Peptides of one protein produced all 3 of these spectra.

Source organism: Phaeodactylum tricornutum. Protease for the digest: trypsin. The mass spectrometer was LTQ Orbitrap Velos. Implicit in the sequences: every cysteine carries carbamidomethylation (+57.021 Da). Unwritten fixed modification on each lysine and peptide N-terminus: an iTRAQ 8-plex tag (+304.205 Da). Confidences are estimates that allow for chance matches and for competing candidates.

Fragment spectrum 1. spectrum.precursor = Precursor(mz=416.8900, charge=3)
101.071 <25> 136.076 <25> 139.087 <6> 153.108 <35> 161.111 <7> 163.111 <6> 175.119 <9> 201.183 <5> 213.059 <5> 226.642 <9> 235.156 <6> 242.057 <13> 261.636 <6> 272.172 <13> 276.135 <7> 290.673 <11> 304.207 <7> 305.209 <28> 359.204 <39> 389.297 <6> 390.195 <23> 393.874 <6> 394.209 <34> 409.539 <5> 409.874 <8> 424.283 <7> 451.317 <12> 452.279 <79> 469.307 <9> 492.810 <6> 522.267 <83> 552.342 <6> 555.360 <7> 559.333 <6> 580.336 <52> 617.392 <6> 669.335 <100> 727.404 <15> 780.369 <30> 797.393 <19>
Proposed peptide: FQFYSPR
Assignment confidence: 90%
Fragment matches:
y1	175.119
y2	272.172
y3	359.204
y4	522.267
y4^2+	261.636
y5	669.335
y6	797.393
b1	452.279
b2	580.336
b3	727.404
y6-NH3	780.369
y6-H2O^2+	390.195
a1	424.283
a2	552.342
internal-QF	276.135
imm. Q	101.071
imm. Y	136.076

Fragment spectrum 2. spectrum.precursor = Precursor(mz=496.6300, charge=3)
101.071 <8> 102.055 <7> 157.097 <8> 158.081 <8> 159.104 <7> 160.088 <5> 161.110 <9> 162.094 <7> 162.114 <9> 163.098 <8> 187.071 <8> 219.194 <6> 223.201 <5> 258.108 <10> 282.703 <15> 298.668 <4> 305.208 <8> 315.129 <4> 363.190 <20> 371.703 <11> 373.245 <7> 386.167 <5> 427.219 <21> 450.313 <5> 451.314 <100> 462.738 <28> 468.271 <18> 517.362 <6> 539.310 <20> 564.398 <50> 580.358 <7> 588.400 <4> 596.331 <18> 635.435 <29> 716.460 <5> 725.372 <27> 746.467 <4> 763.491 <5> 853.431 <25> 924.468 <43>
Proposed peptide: YAGEQAIK
Assignment confidence: 99%
Fragment matches:
y1	451.314
y2	564.398
y2^2+	282.703
y3	635.435
y4	763.491
b1	468.271
b2	539.310
b3	596.331
b4	725.372
b5	853.431
b6	924.468
y4-NH3	746.467
internal-GE	187.071
internal-EQ	258.108
internal-GEQ	315.129
internal-AGEQ	386.167
imm. Q	101.071
imm. E	102.055
whole tag	305.208

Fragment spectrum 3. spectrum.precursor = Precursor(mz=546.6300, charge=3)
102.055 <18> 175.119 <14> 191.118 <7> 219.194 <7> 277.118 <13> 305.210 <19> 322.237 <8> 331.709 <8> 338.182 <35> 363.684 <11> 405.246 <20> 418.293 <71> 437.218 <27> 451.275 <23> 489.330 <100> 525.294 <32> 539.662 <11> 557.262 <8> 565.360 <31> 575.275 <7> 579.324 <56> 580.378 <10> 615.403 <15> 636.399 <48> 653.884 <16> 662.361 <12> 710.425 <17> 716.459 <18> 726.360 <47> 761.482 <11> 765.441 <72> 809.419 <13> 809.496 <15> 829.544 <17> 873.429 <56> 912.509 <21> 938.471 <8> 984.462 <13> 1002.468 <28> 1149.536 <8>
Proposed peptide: IAFEFM[Oxidation]QIYR
Assignment confidence: 99%
Fragment matches:
y1	175.119
y2	338.182
y4	579.324
y5	726.360
y5^2+	363.684
y6	873.429
y6^2+	437.218
y7	1002.468
y8	1149.536
y8^2+	575.275
b1	418.293
b2	489.330
b3	636.399
b4	765.441
b5	912.509
y5-CH4SO	662.361
y7-CH4SO	938.471
y7-H2O	984.462
parent-CH4SO^3+	525.294
internal-FE	277.118
imm. E	102.055
whole tag	305.210

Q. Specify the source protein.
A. NAD-dependent epimerase/dehydratase domain-containing protein (PHATRDRAFT_17671, B7FQ48).

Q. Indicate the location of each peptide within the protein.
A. FQFYSPR (105-111), YAGEQAIK (200-207), IAFEFMQIYR (376-385).

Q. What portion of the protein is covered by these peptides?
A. 25 of 397 residues (6%).